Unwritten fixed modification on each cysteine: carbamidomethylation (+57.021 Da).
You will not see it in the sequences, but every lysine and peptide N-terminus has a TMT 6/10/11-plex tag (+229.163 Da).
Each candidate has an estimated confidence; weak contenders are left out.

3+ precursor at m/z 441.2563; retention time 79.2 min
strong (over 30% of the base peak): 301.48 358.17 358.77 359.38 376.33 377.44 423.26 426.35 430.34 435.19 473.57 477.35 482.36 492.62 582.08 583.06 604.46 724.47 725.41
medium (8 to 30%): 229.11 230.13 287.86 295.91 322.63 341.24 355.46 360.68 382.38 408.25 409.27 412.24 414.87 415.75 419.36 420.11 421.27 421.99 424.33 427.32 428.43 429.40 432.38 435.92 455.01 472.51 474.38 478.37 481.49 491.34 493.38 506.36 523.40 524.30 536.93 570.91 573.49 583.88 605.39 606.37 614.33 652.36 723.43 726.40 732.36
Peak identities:
| m/z | ion |
|---|---|
| 376.33 | y1 |
| 360.68 | y4 2+ |
| 473.57 | y6 2+ |
| 423.26 | b5 2+ |
| 477.35 | y2 or a2 |
Candidate: FQPENTK
Chance of being right: 99%
Other contenders: n/a
Calculated mass: 1320.7443 Da
Error: +2.1 ppm
Intensity explained: 20%
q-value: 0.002
Protein's organism: Homo sapiens
Neutral mass: 1320.747 Da

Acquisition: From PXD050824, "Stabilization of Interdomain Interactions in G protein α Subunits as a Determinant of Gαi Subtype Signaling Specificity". The sample was sourced from Homo sapiens. On-bead tryptic digestion of proximity-labeled proteins, TMT 11-plex labeling, high-pH reversed-phase fractionation into eight fractions; nanoLC C18 50 cm, Orbitrap Fusion with multinotch SPS-MS3 quantitation. The digestion used trypsin. Note that the data were acquired on Orbitrap Fusion with CID fragmentation. Fragments were measured at unit resolution, so match them within 0.5 m/z.